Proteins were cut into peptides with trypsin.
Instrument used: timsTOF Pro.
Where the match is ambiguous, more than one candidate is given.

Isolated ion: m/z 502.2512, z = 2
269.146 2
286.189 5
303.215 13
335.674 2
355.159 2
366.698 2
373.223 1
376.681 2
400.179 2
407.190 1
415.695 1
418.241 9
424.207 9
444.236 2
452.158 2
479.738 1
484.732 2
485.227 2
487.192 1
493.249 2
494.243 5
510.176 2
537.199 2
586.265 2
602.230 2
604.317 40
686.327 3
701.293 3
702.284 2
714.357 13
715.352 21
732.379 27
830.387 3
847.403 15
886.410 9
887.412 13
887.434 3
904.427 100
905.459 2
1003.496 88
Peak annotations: 303.22 (y2 +KR), 418.24 (y3 +D), 604.32 (y4 +W), 732.38 (y5 +Q), 366.70 (y5++), 847.40 (y6 +D), 424.21 (y6++), 904.43 (y7 +G), 400.18 (b4), 586.27 (b5 +W), 701.29 (b6 +D), 286.19 (y2-NH3), 714.36 (y5-H2O), 715.35 (y5-NH3), 830.39 (y6-NH3), 415.70 (y6-NH3++), 886.41 (y7-H2O), 887.41 (y7-NH3), 493.25 (parent-H2O++), 1003.50 (parent), 487.19 (int GDQW)
Candidates:
1. VGDQWDKR [99%]
Formula: C43H66N14O14
Precursor error: -0.4 ppm
Matched intensity: 91%
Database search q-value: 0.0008